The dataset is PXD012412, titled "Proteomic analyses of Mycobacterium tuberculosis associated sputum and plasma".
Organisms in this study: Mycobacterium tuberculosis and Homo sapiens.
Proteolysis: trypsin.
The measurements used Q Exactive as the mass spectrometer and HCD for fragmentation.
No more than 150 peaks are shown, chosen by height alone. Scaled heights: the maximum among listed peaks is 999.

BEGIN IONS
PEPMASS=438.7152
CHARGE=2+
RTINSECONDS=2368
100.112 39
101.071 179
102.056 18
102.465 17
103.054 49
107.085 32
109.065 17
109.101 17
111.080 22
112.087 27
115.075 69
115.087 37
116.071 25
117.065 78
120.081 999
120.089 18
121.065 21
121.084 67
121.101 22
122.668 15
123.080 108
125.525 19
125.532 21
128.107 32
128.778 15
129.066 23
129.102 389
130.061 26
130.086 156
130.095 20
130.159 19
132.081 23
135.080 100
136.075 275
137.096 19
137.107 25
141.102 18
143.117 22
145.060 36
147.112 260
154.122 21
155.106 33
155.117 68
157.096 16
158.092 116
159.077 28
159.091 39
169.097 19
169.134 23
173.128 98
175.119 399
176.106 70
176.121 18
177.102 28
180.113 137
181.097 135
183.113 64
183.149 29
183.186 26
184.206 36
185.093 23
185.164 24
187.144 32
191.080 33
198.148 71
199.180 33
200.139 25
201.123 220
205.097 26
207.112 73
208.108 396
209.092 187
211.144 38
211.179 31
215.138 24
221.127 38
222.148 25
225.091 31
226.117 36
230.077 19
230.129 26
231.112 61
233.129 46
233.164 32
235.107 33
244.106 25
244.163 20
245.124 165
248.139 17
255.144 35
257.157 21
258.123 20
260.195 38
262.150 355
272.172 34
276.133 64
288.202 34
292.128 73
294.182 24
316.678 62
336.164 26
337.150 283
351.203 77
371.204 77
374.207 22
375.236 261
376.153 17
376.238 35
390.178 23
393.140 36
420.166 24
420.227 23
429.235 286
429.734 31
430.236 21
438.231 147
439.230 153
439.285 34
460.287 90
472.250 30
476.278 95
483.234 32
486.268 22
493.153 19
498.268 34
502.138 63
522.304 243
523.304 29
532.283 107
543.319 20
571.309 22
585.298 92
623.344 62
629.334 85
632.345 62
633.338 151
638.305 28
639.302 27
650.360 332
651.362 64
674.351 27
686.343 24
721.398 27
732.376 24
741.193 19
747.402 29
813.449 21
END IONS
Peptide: SGFSFGFK [99%]
Modifications: none; Precursor mass error: -2.2 ppm; Intensity explained: 21%; Protein match: Complement component C8 beta chain (C8B, P07358); Position in protein: 252-259; Protein's organism: Homo sapiens; Residues whose order the peaks leave open: S1-G2
Matched peaks: 147.11 is y_1, 294.18 is y_2, 351.20 is y_3, 498.27 is y_4, 585.30 is y_5, 732.38 is y_6, 145.06 is b_2, 292.13 is b_3, 129.10 is y_1-H2O, 130.09 is y_1-NH3, 117.07 is a_2, 120.08 is imm(F), 121.08 is imm(F) isotope